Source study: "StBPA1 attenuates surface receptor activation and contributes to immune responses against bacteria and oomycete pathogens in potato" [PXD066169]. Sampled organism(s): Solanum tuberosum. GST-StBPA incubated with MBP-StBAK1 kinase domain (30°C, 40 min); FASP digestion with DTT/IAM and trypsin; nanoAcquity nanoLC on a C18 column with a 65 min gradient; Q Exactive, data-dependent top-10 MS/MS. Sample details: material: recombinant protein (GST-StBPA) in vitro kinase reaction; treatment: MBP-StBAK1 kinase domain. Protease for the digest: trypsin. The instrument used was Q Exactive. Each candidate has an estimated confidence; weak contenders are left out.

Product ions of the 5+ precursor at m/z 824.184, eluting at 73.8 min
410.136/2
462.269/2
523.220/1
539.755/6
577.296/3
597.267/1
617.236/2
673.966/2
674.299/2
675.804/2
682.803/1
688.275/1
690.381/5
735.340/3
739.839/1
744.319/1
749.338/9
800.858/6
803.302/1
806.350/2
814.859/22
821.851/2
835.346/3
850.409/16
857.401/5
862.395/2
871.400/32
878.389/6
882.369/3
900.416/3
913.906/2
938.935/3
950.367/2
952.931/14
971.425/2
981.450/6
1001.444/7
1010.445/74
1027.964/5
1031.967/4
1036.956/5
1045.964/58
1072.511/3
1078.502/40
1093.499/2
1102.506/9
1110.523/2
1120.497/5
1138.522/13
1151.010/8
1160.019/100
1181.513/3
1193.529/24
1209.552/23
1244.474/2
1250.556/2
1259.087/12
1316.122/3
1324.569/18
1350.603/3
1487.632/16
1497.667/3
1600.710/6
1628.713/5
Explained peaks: 462.269 (y4); 577.296 (y5 +D); 690.381 (y6 +L); 850.409 (y7 +C(+57.02)); 981.450 (y8 +M); 1078.502 (y9 +P); 539.755 (y9²⁺); 1193.529 (y10 +D); 597.267 (y10²⁺); 1324.569 (y11 +M); 1487.632 (y12 +Y); 744.319 (y12²⁺); 1600.710 (y13 +L); 800.858 (y13²⁺); 900.416 (b8); 1138.522 (b10 +TH); 1350.603 (b12 +PD); 675.804 (b12²⁺); 1497.667 (b13 +F); 749.338 (b13²⁺); 1628.713 (b14 +M); 814.859 (b14²⁺); 871.400 (b15²⁺ +L); 952.931 (b16²⁺ +Y); 1010.445 (b17²⁺ +D); 673.966 (b17³⁺); 1045.964 (b18²⁺ +A); 1102.506 (b19²⁺ +L); 735.340 (b19³⁺); 1160.019 (b20²⁺ +D); 1209.552 (b21²⁺ +V); 1259.087 (b22²⁺ +V); 806.350 (b14-NH3²⁺); 862.395 (b15-H2O²⁺); 1001.444 (b17-H2O²⁺); 1036.956 (b18-H2O²⁺); 1093.499 (b19-H2O²⁺); 1151.010 (b20-H2O²⁺); 1110.523 (a10); 410.136 (int YMD); 523.220 (int MLYD); 617.236 (int PMC(+57.02)LD); 688.275 (int PMC(+57.02)LDA); 674.299 (b17³⁺ iso1)
Best hit: TYLNGDHVTHPDFMLYDALDVVLYMDPMC(+57.02)LDAFPK
Confidence: high
Theoretical neutral mass: 4115.8818 Da | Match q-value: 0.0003 | Source protein: Glutathione S-transferase class-mu 26 kDa isozyme (P08515) | Protein positions: 141-175 | Species: Schistosoma japonicum | Observed mass: 4115.884 Da